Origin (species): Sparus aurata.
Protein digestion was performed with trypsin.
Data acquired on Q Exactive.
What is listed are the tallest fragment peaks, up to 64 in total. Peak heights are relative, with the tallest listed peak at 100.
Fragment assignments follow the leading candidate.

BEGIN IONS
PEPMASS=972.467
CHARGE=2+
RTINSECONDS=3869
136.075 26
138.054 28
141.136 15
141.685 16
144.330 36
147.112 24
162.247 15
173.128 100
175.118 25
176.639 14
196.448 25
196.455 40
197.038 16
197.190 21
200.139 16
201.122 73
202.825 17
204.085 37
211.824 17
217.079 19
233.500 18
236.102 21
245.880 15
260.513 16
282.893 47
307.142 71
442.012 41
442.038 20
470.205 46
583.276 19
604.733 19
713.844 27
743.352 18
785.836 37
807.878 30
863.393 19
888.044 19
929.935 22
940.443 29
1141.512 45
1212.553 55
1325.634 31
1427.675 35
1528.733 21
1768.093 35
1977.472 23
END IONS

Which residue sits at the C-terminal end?
Lysine, K.

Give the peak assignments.
y1 +K at 147.11, y2 +C(cam) at 307.14, y3 +Y at 470.21, y9 at 1141.51, y10 +A at 1212.55, y11 +L at 1325.63, y12²⁺ +T at 713.84, y14²⁺ +ST at 807.88, b2 +SL at 201.12, y15-H2O²⁺ at 863.39, a2 at 173.13, ES internal at 217.08, Y immonium at 136.08

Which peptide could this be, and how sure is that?
SLESTTLADKEGEIYC(cam)K 0.99

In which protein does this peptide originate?
Cysteine and glycine-rich protein 1 (CSRP1, A0A671WEY6), residues 152 to 168.